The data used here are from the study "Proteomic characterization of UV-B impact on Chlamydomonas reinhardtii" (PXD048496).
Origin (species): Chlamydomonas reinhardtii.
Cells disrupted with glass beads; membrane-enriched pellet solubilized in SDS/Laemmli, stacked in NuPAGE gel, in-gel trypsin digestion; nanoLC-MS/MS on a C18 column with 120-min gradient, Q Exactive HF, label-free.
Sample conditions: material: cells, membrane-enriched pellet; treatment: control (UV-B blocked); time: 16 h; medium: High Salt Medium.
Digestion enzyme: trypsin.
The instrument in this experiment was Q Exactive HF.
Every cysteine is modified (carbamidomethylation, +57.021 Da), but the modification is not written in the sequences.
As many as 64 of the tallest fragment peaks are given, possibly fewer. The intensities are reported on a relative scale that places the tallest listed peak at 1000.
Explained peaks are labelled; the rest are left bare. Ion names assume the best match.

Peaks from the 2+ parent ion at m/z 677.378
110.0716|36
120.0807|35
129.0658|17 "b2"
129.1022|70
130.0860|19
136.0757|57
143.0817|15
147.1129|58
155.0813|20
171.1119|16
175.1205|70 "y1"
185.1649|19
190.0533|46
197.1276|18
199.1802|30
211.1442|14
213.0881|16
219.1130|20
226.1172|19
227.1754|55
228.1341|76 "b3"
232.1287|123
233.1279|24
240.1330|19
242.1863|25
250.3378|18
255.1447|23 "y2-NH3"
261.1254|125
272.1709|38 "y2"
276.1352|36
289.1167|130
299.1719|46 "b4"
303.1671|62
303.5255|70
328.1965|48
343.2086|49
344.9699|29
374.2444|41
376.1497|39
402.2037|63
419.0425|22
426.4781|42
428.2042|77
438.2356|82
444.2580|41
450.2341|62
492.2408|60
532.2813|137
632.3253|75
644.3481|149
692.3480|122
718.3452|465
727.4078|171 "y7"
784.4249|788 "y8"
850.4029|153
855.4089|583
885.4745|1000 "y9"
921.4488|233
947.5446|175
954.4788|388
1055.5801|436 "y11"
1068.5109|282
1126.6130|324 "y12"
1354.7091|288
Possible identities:
  GAVAGLTGAAAELPR [secure]
Modifications: none
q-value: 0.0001
Protein's organism: Chlamydomonas reinhardtii